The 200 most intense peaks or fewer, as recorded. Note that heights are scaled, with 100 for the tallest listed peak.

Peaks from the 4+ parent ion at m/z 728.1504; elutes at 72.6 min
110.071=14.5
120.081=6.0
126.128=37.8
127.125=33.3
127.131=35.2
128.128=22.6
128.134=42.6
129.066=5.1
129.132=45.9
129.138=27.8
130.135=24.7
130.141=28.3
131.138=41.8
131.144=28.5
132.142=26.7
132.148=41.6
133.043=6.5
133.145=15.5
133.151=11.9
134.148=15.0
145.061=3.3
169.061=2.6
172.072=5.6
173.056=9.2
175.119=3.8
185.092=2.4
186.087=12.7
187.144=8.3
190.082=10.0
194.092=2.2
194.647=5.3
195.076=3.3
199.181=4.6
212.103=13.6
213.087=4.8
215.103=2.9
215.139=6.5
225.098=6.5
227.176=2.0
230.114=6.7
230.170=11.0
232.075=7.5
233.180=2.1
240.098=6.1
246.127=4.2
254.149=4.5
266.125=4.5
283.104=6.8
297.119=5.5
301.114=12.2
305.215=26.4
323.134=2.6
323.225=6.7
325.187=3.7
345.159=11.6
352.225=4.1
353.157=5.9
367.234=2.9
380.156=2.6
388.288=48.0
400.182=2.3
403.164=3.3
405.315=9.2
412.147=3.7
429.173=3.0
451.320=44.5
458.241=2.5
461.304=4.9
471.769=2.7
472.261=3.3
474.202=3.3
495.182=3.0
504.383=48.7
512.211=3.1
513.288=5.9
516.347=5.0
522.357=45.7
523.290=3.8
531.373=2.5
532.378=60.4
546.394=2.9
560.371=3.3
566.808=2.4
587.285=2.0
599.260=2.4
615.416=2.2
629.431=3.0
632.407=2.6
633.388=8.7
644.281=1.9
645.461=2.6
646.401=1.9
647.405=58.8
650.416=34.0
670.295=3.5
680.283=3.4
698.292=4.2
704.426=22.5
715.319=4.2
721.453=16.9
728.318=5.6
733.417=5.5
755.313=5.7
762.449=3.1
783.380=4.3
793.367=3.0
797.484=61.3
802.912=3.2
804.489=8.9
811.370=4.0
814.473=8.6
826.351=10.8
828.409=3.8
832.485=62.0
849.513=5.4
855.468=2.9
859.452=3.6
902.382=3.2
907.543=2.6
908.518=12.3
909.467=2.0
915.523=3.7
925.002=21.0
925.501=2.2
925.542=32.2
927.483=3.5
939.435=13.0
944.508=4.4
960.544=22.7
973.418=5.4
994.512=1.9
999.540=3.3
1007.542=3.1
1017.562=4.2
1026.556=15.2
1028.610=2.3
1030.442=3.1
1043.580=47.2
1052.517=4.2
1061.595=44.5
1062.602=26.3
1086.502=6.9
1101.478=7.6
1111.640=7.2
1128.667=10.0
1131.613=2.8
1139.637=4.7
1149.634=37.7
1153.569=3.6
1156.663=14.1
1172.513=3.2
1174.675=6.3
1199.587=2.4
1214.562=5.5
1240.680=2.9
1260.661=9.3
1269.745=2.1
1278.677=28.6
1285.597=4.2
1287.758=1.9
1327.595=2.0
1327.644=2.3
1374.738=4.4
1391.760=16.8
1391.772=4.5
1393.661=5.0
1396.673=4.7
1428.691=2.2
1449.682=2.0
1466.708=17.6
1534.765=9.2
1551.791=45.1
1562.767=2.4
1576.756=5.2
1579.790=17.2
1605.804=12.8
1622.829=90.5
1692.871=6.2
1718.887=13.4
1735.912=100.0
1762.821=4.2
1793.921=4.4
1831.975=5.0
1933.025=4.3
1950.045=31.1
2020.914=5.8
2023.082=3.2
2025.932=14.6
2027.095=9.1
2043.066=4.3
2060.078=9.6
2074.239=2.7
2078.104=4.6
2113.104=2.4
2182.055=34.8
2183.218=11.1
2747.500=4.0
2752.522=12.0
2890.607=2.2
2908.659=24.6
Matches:
1) K(tmtpro)VDGQQTIIAC(cam)IESHQFQAK(tmtpro) - fairly high
Modifications: a TMTpro tag on K1, carbamidomethylation on C11 and a TMTpro tag on K20; Chemical formula: C115[13C]14H211N31[15N]4O38S; Precursor mass error: -0.0 ppm; Bonds covered: 17 of 19; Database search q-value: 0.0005; Source protein: F-actin-capping protein subunit alpha-2 (Capza2, Q3T1K5); Position in protein: 147-166; Taxon: Rattus norvegicus; Measured neutral mass: 2908.572 Da; Order not fixed by the main ion series: K1-V2, S14-H15
What each peak is: 451.320 -> y1 | 522.357 -> y2 | 650.416 -> y3 | 797.484 -> y4 | 925.542 -> y5 | 1149.634 -> y7 | 1278.677 -> y8 | 1391.760 -> y9 | 1551.791 -> y10 | 1622.829 -> y11 | 1735.912 -> y12 | 925.002 -> y13++ | 1950.045 -> y14 | 2078.104 -> y15 | 532.378 -> b2 | 647.405 -> b3 | 704.426 -> b4 | 832.485 -> b5 | 960.544 -> b6 | 1061.595 -> b7 | 1174.675 -> b8 | 1287.758 -> b9 | 2113.104 -> b16 | 632.407 -> y3-H2O | 633.388 -> y3-NH3 | 908.518 -> y5-NH3 | 523.290 -> y6-NH3++ | 1131.613 -> y7-H2O | 566.808 -> y7-NH3++ | 1260.661 -> y8-H2O | 1374.738 -> y9-NH3 | 1534.765 -> y10-NH3 | 1605.804 -> y11-NH3 | 802.912 -> y11-H2O++ | 1718.887 -> y12-NH3 | 859.452 -> y12-H2O++ | 1831.975 -> y13-NH3 | 1933.025 -> y14-NH3 | 2060.078 -> y15-H2O | 814.473 -> b5-H2O | 471.769 -> b6-H2O++ | 472.261 -> b6-NH3++ | 1043.580 -> b7-H2O | 1156.663 -> b8-H2O | 1269.745 -> b9-H2O | 405.315 -> a1 | 504.383 -> a2 | 804.489 -> a5 | 145.061 -> internal DG-CO | 173.056 -> internal DG | 186.087 -> internal GQ | 187.144 -> internal TI-CO | 199.181 -> internal II-CO | 212.103 -> internal QT-H2O | 215.103 -> internal VD | 215.139 -> internal TI | 225.098 -> internal SH | 227.176 -> internal II | 230.114 -> internal QT | 232.075 -> internal AC(cam) | 266.125 -> internal HQ | 301.114 -> internal DGQ | 345.159 -> internal IAC(cam) | 353.157 -> internal SHQ | 400.182 -> internal VDGQ | 403.164 -> internal C(cam)IE | 429.173 -> internal DGQQ | 458.241 -> internal IIAC(cam) | 474.202 -> internal AC(cam)IE | 110.071 -> immonium H | 120.081 -> immonium F | 133.043 -> immonium C(cam) | 305.215 -> whole tag | 126.128 -> reporter | 127.125 -> reporter | 127.131 -> reporter | 128.128 -> reporter | 128.134 -> reporter | 129.132 -> reporter | 129.138 -> reporter | 130.135 -> reporter | 130.141 -> reporter | 131.138 -> reporter | 131.144 -> reporter | 132.142 -> reporter | 132.148 -> reporter | 133.145 -> reporter | 133.151 -> reporter | 134.148 -> reporter | 925.501 -> y13++ isotope | 1062.602 -> b7 isotope

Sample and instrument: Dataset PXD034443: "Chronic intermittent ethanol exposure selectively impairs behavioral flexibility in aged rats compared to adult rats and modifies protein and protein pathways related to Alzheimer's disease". Sampled organism(s): Rattus norvegicus. Experimental condition: material: hippocampus; time: young adult (8 weeks old at start); tmt mix: ethanol gavage and water gavage rats; fraction: 2. Proteolysis: trypsin. The mass spectrometer used for acquisition was Q Exactive HF.